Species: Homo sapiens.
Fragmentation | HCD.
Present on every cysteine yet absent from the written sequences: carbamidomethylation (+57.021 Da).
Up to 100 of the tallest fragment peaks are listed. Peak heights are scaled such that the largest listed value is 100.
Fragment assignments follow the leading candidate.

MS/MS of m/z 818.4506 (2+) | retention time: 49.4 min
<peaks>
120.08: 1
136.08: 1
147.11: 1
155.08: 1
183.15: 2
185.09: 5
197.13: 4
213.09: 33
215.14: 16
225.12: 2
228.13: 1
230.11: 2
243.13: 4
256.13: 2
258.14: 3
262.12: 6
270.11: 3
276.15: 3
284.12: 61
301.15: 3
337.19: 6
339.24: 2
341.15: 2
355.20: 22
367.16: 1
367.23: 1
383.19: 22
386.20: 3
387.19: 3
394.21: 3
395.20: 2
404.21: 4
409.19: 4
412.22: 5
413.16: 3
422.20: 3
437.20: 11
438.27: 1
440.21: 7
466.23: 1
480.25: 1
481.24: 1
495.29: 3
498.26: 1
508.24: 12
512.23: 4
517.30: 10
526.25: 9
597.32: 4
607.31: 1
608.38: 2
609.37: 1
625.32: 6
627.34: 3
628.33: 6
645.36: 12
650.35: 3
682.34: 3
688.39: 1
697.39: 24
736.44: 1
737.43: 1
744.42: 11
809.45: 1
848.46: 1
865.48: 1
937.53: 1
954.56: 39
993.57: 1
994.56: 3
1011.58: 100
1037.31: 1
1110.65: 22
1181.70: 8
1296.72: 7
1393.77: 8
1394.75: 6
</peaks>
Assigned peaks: 147.11 y1 +K, 276.15 y2 +E, 404.21 y3 +Q, 517.30 y4 +L, 645.36 y5 +Q, 744.42 y6 +V, 954.56 y8 +PI, 1011.58 y9 +G, 1110.65 y10 +V, 1181.70 y11 +A, 1296.72 y12 +D, 1393.77 y13 +P, 697.39 y13 2+, 243.13 b2 +EL, 526.25 b5 +PDA, 625.32 b6 +V, 682.34 b7 +G, 258.14 y2-H2O, 386.20 y3-H2O, 387.19 y3-NH3, 627.34 y5-H2O, 628.33 y5-NH3, 937.53 y8-NH3, 993.57 y9-H2O, 994.56 y9-NH3, 688.39 y13-H2O 2+, 225.12 b2-H2O, 437.20 b4-H2O, 508.24 b5-H2O, 607.31 b6-H2O, 215.14 a2, 498.26 a5, 597.32 a6, 809.45 precursor-H2O 2+, 155.08 int(GP), 185.09 int(PD-CO), 213.09 int(PD), 228.13 int(VQ), 284.12 int(PDA), 367.23 int(VGPI), 383.19 int(PDAV), 438.27 int(PIVQ), 440.21 int(PDAVG)
Match: ELPDAVGPIVQLQEK
Match probability: 0.99
Alternative assignments: none in contention
PTMs: none; Monoisotopic mass: 1634.8879 Da; Precursor mass error: -0.8 ppm; Protein's organism: Homo sapiens; Precursor neutral mass: 1634.887 Da; Order not fixed by the main ion series: E1-L2, P8-I9